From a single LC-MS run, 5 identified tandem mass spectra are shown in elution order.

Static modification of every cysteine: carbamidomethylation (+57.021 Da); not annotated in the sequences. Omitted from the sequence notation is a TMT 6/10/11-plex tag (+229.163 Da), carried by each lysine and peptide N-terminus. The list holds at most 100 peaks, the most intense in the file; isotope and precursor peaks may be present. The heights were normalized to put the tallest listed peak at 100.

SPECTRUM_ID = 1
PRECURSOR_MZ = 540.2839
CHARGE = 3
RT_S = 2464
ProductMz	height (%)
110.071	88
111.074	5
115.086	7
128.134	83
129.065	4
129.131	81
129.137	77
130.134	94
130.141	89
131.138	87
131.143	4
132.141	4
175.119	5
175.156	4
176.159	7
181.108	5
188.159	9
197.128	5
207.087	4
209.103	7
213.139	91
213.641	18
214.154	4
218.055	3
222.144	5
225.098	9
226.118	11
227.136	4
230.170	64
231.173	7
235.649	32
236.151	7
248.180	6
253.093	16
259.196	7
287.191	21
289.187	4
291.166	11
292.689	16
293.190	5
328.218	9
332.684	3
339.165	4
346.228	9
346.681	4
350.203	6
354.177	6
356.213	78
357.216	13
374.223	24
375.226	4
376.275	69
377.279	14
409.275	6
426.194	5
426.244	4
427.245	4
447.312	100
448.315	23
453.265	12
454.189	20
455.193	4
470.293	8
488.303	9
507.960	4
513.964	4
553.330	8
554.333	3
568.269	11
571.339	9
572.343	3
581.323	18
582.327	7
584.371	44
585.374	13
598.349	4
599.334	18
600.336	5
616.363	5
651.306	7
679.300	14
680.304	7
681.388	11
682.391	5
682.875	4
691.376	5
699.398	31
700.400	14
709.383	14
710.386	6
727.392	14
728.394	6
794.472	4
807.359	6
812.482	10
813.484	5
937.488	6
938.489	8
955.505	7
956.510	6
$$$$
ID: GS[Phospho]PQQIDHAK - high, 99%
PTMs: phosphorylation on S2; Molecular formula: C61[13C]8H114N17[15N]2O23P; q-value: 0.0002
Fragment matches:
* 376.275 = y1
* 447.312 = y2
* 584.371 = y3
* 292.689 = y3^2
* 699.398 = y4
* 350.203 = y4^2
* 812.482 = y5
* 287.191 = b1
* 454.189 = b2
* 679.300 = b4
* 807.359 = b5
* 681.388 = y4-H2O
* 794.472 = y5-H2O
* 356.213 = b2-H3PO4
* 453.265 = b3-H3PO4
* 581.323 = b4-H3PO4
* 709.383 = b5-H3PO4
* 937.488 = b7-H3PO4
* 259.196 = a1
* 426.194 = a2
* 651.306 = a4
* 181.108 = internal-HA-CO
* 209.103 = internal-HA
* 225.098 = internal-DH-CO
* 226.118 = internal-PQ
* 253.093 = internal-DH
* 354.177 = internal-PQQ
* 110.071 = imm(H)
* 230.170 = whole tag
* 128.134 = reporter ion
* 129.131 = reporter ion
* 129.137 = reporter ion
* 130.134 = reporter ion
* 130.141 = reporter ion
* 131.138 = reporter ion
* 131.143 = reporter ion
* 111.074 = imm(H) isotope
* 132.141 = reporter ion isotope
* 231.173 = whole tag isotope
* 293.190 = y3^2 isotope
* 357.216 = b2-H3PO4 isotope
* 377.279 = y1 isotope
* 448.315 = y2 isotope
* 455.193 = b2 isotope
* 582.327 = b4-H3PO4 isotope
* 585.374 = y3 isotope
* 680.304 = b4 isotope
* 682.391 = y4-H2O isotope
* 700.400 = y4 isotope
* 710.386 = b5-H3PO4 isotope
* 813.484 = y5 isotope

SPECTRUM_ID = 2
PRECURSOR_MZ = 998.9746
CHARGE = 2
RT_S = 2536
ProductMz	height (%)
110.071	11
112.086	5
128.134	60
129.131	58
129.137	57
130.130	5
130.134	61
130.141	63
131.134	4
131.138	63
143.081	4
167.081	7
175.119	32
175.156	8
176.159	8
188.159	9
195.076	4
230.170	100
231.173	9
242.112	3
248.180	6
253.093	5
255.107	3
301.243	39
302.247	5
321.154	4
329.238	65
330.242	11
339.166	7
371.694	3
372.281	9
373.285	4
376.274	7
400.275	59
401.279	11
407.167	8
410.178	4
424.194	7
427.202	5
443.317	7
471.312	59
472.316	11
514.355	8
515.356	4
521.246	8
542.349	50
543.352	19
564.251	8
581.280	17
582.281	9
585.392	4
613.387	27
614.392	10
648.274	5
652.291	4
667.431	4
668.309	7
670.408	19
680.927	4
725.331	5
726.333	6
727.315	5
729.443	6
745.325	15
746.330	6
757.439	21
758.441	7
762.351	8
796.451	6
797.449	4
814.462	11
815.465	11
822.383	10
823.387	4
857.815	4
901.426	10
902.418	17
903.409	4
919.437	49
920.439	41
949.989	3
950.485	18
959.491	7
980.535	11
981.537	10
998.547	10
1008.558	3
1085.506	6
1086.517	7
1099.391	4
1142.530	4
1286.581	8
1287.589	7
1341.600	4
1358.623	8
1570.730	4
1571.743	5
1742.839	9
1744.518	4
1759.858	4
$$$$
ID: VAAAAGSGPS[Phospho]PPGSPGHDR - high, 99%
PTMs: phosphorylation on S10; Molecular formula: C78[13C]4H131N25[15N]O30P; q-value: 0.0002
Fragment matches:
* 175.119 = y1
* 427.202 = y3
* 581.280 = y5
* 668.309 = y6
* 725.331 = y7
* 822.383 = y8
* 919.437 = y9
* 329.238 = b1
* 400.275 = b2
* 471.312 = b3
* 542.349 = b4
* 613.387 = b5
* 670.408 = b6
* 757.439 = b7
* 814.462 = b8
* 1570.730 = b16
* 410.178 = y3-NH3
* 564.251 = y5-NH3
* 901.426 = y9-H2O
* 902.418 = y9-NH3
* 1085.506 = y11-H3PO4
* 1142.530 = y12-H3PO4
* 1286.581 = y14-H3PO4
* 796.451 = b8-H2O
* 980.535 = b10-H3PO4
* 301.243 = a1
* 372.281 = a2
* 443.317 = a3
* 514.355 = a4
* 585.392 = a5
* 729.443 = a7
* 949.989 = precursor-H3PO4^2
* 143.081 = internal-AA
* 242.112 = internal-SGP
* 253.093 = internal-HD
* 339.166 = internal-PPGS
* 407.167 = internal-PGHD
* 110.071 = imm(H)
* 112.086 = imm(R-NH3)
* 230.170 = whole tag
* 128.134 = reporter ion
* 129.131 = reporter ion
* 129.137 = reporter ion
* 130.130 = reporter ion
* 130.134 = reporter ion
* 130.141 = reporter ion
* 131.134 = reporter ion
* 131.138 = reporter ion
* 231.173 = whole tag isotope
* 302.247 = a1 isotope
* 330.242 = b1 isotope
* 373.285 = a2 isotope
* 401.279 = b2 isotope
* 472.316 = b3 isotope
* 515.356 = a4 isotope
* 543.352 = b4 isotope
* 582.281 = y5 isotope
* 614.392 = b5 isotope
* 758.441 = b7 isotope
* 797.449 = b8-H2O isotope
* 815.465 = b8 isotope
* 823.387 = y8 isotope
* 920.439 = y9 isotope
* 981.537 = b10-H3PO4 isotope
* 1086.517 = y11-H3PO4 isotope
* 1287.589 = y14-H3PO4 isotope
* 1571.743 = b16 isotope

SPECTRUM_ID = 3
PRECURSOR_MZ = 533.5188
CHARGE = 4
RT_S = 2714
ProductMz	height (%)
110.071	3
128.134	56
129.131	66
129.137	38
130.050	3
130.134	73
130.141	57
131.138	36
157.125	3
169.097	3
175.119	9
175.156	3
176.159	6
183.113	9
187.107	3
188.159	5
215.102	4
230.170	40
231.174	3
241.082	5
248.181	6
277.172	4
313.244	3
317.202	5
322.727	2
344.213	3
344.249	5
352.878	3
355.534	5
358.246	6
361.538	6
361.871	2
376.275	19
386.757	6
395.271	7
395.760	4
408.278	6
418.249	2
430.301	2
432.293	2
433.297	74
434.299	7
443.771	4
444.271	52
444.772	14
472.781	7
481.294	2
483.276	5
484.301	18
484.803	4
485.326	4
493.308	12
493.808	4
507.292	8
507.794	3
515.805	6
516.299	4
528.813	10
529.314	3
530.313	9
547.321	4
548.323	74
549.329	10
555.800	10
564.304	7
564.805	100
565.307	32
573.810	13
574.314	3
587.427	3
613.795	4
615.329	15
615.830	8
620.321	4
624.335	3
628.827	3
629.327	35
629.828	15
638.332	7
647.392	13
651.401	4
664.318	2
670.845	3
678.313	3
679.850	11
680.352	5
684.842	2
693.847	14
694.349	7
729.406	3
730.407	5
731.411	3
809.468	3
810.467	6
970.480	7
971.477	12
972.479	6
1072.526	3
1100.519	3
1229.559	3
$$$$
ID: KGAGDGS[Phospho]DEEVDGK - high, 99%
PTMs: phosphorylation on S7; Molecular formula: C77[13C]12H147N19[15N]3O35P; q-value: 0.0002
Fragment matches:
* 376.275 = y1
* 433.297 = y2
* 548.323 = y3
* 647.392 = y4
* 587.427 = b1
* 322.727 = b2^2
* 358.246 = b3^2
* 386.757 = b4^2
* 444.271 = b5^2
* 472.781 = b6^2
* 613.795 = b8^2
* 678.313 = b9^2
* 530.313 = y3-H2O
* 507.292 = b7-H3PO4^2
* 564.805 = b8-H3PO4^2
* 629.327 = b9-H3PO4^2
* 693.847 = b10-H3PO4^2
* 187.107 = internal-VD-CO
* 215.102 = internal-VD
* 230.170 = whole tag
* 128.134 = reporter ion
* 129.131 = reporter ion
* 129.137 = reporter ion
* 130.134 = reporter ion
* 130.141 = reporter ion
* 131.138 = reporter ion
* 231.174 = whole tag isotope
* 434.299 = y2 isotope
* 444.772 = b5^2 isotope
* 507.794 = b7-H3PO4^2 isotope
* 549.329 = y3 isotope
* 565.307 = b8-H3PO4^2 isotope
* 629.828 = b9-H3PO4^2 isotope
* 694.349 = b10-H3PO4^2 isotope

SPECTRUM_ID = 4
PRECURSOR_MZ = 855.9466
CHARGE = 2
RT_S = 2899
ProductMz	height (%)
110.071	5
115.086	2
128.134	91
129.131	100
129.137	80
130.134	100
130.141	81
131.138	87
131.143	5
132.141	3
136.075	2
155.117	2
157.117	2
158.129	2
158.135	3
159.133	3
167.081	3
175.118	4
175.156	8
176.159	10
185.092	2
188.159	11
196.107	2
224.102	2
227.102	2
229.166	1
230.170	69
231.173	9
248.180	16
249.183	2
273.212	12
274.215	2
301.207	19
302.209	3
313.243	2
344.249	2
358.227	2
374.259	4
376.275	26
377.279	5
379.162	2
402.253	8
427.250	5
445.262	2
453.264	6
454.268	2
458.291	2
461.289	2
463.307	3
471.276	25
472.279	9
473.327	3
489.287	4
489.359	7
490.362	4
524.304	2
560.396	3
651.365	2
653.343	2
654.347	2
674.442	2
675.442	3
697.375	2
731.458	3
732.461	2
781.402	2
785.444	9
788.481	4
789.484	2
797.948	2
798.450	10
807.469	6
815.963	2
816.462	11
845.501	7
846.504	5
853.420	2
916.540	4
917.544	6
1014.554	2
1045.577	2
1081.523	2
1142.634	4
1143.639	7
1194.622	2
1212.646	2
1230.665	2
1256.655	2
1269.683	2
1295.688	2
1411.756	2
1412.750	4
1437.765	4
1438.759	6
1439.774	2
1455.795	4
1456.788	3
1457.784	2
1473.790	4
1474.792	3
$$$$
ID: ATS[Phospho]PEAGGGGGALK - high, 99%
PTMs: phosphorylation on S3; Molecular formula: C64[13C]8H122N17[15N]2O26P; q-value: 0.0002
Fragment matches:
* 376.275 = y1
* 489.359 = y2
* 560.396 = y3
* 674.442 = y5
* 731.458 = y6
* 788.481 = y7
* 845.501 = y8
* 916.540 = y9
* 1045.577 = y10
* 1142.634 = y11
* 301.207 = b1
* 402.253 = b2
* 471.276 = b3-H3PO4
* 697.375 = b5-H3PO4
* 273.212 = a1
* 374.259 = a2
* 230.170 = whole tag
* 128.134 = reporter ion
* 129.131 = reporter ion
* 129.137 = reporter ion
* 130.134 = reporter ion
* 130.141 = reporter ion
* 131.138 = reporter ion
* 131.143 = reporter ion
* 132.141 = reporter ion isotope
* 231.173 = whole tag isotope
* 274.215 = a1 isotope
* 302.209 = b1 isotope
* 377.279 = y1 isotope
* 472.279 = b3-H3PO4 isotope
* 490.362 = y2 isotope
* 732.461 = y6 isotope
* 789.484 = y7 isotope
* 846.504 = y8 isotope

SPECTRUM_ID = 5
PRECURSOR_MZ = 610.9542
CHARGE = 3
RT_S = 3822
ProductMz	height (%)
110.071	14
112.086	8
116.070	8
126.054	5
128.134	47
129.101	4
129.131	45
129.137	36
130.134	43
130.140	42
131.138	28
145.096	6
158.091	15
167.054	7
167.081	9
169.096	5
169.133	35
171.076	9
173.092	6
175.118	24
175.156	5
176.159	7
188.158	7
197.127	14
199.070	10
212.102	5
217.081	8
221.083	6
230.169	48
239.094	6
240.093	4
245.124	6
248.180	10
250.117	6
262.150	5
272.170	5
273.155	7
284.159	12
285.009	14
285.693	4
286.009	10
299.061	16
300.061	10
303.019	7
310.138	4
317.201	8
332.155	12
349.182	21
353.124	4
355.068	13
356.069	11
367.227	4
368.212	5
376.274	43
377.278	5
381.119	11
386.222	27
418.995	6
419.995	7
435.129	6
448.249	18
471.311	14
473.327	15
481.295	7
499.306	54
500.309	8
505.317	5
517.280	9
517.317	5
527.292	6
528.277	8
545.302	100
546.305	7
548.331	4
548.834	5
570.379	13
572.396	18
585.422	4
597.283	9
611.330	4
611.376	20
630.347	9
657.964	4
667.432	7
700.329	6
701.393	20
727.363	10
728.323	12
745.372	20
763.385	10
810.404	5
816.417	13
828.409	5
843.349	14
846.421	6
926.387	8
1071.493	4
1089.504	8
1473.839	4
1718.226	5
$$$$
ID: SS[Phospho]LMDTADGVPVSSR - high, 98%
PTMs: phosphorylation on S2; Molecular formula: C69[13C]4H125N19[15N]O30PS; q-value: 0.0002
Fragment matches:
* 175.118 = y1
* 262.150 = y2
* 349.182 = y3
* 448.249 = y4
* 545.302 = y5
* 273.155 = y5^2
* 701.393 = y7
* 816.417 = y8
* 317.201 = b1
* 597.283 = b3
* 728.323 = b4
* 843.349 = b5
* 158.091 = y1-NH3
* 245.124 = y2-NH3
* 332.155 = y3-NH3
* 527.292 = y5-H2O
* 528.277 = y5-NH3
* 386.222 = b2-H3PO4
* 499.306 = b3-H3PO4
* 630.347 = b4-H3PO4
* 745.372 = b5-H3PO4
* 846.421 = b6-H3PO4
* 926.387 = b6-H2O
* 1089.504 = b9-H3PO4
* 700.329 = a4
* 145.096 = internal-TA-CO
* 169.133 = internal-VP-CO
* 173.092 = internal-TA
* 197.127 = internal-VP
* 199.070 = internal-DT-H2O
* 217.081 = internal-DT
* 284.159 = internal-PVS
* 112.086 = imm(R-NH3)
* 230.169 = whole tag
* 128.134 = reporter ion
* 129.131 = reporter ion
* 129.137 = reporter ion
* 130.134 = reporter ion
* 130.140 = reporter ion
* 131.138 = reporter ion
* 500.309 = b3-H3PO4 isotope
* 546.305 = y5 isotope

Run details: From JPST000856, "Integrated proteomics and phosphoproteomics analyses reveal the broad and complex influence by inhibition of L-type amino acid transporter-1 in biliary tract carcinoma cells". The sample derives from Homo sapiens. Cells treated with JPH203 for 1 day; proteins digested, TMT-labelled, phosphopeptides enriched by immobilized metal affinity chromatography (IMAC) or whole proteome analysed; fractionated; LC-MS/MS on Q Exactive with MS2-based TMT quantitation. Sample details: strain: KKU-213; material: biliary tract cancer cells; extract: IMAC phosphopeptide enrichment. Peptides were generated by digestion with trypsin. The data come from Q Exactive.